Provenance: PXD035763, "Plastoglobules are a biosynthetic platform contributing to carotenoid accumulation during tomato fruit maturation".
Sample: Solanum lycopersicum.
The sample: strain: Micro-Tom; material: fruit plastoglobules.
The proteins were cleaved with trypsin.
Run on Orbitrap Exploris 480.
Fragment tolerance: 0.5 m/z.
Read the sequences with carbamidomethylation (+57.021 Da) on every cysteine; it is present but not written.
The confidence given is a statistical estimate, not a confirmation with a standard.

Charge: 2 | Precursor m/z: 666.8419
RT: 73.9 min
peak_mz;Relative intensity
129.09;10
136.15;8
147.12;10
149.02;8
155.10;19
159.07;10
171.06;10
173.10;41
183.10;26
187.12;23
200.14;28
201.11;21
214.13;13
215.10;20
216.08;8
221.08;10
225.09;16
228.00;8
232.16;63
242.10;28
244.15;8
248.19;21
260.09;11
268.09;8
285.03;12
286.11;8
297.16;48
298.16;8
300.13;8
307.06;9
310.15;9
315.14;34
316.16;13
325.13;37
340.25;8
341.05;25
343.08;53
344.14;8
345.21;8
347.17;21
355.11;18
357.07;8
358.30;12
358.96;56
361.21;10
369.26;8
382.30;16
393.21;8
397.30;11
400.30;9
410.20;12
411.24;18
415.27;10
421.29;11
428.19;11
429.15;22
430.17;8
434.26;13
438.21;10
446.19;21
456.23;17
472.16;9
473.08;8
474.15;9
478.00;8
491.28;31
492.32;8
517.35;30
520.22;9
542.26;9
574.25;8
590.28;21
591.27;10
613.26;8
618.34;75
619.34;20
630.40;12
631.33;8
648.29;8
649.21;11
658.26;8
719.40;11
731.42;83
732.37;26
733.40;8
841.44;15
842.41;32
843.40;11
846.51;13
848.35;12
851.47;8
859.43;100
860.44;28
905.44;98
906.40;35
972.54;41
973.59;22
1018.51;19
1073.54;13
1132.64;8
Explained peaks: 347.17 -> y3 +DGR, 517.35 -> y5 +AV, 618.34 -> y6 +T, 731.42 -> y7 +L, 859.43 -> y8 +Q, 972.54 -> y9 +L, 1073.54 -> y10 +T, 173.10 -> b2 +DG, 260.09 -> b3 +S, 361.21 -> b4 +T, 474.15 -> b5 +L, 214.13 -> y2-H2O, 215.10 -> y2-NH3, 841.44 -> y8-H2O, 842.41 -> y8-NH3, 155.10 -> b2-H2O, 242.10 -> b3-H2O, 343.08 -> b4-H2O, 456.23 -> b5-H2O, 574.25 -> a6, 232.16 -> y2 or a3, 446.19 -> y4 or a5, 619.34 -> y6 13C, 732.37 -> y7 13C, 843.40 -> y8-NH3 13C, 860.44 -> y8 13C, 973.59 -> y9 13C
Best match: DGSTLQLTAVDGR (prob. 0.99)
PTMs: none
Elemental formula: C54H93N17O22
Theoretical neutral mass: 1331.6681 Da
Precursor error: +0.9 ppm
Observed mass: 1331.669 Da
Order taken from the database: D1-G2, A9-V10, D11-R13